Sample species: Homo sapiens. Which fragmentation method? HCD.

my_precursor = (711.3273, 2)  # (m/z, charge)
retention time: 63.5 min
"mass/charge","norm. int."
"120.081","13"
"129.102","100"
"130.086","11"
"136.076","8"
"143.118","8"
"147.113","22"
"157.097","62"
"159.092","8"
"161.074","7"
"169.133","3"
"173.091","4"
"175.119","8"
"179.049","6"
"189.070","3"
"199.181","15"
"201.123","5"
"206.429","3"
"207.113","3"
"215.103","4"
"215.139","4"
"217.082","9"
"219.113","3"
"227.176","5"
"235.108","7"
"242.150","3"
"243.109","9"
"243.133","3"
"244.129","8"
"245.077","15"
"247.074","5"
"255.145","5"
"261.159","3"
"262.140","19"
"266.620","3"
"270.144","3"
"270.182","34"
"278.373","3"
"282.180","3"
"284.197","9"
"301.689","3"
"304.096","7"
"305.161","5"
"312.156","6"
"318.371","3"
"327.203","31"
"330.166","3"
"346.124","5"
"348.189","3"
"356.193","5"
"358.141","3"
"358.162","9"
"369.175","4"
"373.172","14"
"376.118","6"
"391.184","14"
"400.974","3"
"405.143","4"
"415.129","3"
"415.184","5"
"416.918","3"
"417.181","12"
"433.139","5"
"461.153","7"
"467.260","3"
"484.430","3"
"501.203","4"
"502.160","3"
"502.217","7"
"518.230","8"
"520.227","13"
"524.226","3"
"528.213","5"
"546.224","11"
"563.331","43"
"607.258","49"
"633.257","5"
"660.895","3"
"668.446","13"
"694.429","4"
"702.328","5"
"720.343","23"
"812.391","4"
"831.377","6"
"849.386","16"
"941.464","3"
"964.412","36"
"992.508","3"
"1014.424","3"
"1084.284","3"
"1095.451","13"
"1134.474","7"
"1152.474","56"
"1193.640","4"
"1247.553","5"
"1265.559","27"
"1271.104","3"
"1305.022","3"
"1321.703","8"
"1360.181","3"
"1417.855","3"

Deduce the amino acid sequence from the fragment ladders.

A neutral mass of 1420.640 Da follows from the precursor at m/z 711.3273 with charge 2+.

With water plus a proton (19.018) as the starting point, the y ladder from the C-terminus reads:
y1 147.113: +128.095 = K
y2 262.140: +115.027 = D
y3 391.184: +129.044 = E
y4 520.227: +129.043 = E
y5 607.258: +87.031 = S
y6 720.343: +113.085 = L/I
y7 849.386: +129.043 = E
y8 964.412: +115.026 = D
y9 1095.451: +131.039 = M
y10 1152.474: +57.023 = G
y11 1265.559: +113.085 = L/I
Intact peptide (MH+) less the final y ion: 156.09 = a gap, perhaps R, or G + V

b series, reading in from the N-terminus, initial value a proton (1.007):
b? 157.097: +156.090 = a gap, perhaps R, or G + V
b? 270.182: +113.085 = L/I
b? 327.203: +57.021 = G

That gives <gap 156.090>LGMDELSEEDK; these steps do not settle the rest. Any L could be I.

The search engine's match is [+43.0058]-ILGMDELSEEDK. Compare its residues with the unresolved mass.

156.090: [+43.0058]-I, 156.090 by calculation
The whole peptide comes to 1420.639 Da, against 1420.640 measured.

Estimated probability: 99%
Matched peaks: [(129.102, "a(1)"), (157.097, "b(1)"), (1152.474, "y(10)"), (607.258, "y(5)"), (964.412, "y(8)"), (270.182, "b(2)"), (327.203, "b(3)"), (1265.559, "y(11)"), (720.343, "y(6)"), (147.113, "y(1)"), (262.140, "y(2)"), (849.386, "y(7)"), (245.077, "int. DE"), (373.172, "y(3)-H2O"), (391.184, "y(3)"), (520.227, "y(4)"), (1095.451, "y(9)"), (417.181, "int. LGMD"), (130.086, "y(1)-NH3"), (358.162, "int. DEL"), (217.082, "int. SE"), (244.129, "y(2)-H2O"), (161.074, "int. GM-CO"), (502.217, "y(4)-H2O"), (304.096, "int. GMD"), (461.153, "int. SEED"), (1134.474, "y(10)-H2O"), (831.377, "y(7)-H2O"), (376.118, "int. MDE"), (312.156, "int. ELS-H2O"), (702.328, "p-H2O++"), (247.074, "int. MD"), (433.139, "int. GMDE"), (201.123, "int. LS"), (1247.553, "y(11)-H2O"), (346.124, "int. SEE"), (215.139, "int. EL-CO"), (243.133, "int. EL"), (330.166, "int. ELS"), (189.070, "int. GM")]